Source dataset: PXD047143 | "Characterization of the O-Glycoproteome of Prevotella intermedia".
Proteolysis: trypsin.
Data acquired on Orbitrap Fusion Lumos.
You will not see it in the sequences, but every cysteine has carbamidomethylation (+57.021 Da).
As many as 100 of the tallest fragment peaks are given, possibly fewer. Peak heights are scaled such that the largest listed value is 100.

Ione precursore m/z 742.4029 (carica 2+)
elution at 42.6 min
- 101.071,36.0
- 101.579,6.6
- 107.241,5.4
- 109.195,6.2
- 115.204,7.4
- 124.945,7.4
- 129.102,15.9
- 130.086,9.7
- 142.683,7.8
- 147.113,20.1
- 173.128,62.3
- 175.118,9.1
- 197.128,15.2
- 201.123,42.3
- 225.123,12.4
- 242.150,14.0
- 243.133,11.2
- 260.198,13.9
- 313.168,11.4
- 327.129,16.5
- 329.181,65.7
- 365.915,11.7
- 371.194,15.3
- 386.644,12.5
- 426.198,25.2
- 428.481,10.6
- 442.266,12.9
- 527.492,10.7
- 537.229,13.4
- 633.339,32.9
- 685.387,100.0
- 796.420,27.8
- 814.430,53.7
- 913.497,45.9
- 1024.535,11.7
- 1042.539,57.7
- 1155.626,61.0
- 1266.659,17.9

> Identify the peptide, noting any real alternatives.
SIQLEVEPNDVIK
Conf.: secure, 99%

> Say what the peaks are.
y1	147.11
y2	260.20
y6	685.39
y7	814.43
y8	913.50
y9	1042.54
y10	1155.63
b2	201.12
b3	329.18
b4	442.27
y1-H2O	129.10
y1-NH3	130.09
y7-H2O	796.42
y9-H2O	1024.54
y11-NH3	1266.66
y11-H2O^2	633.34
a2	173.13
int(LE-H2O)	225.12
int(IQ)	242.15
int(LE)	243.13
int(PND)	327.13
int(QLE)	371.19
int(PNDV)	426.20
imm. Q	101.07

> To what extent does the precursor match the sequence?
Using the theoretical m/z of 742.4038, one obtains an error of -1.2 ppm.

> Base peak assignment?
m/z 685.387 is due to y6, that is, the last 6 residues (PNDVIK), charge 1+.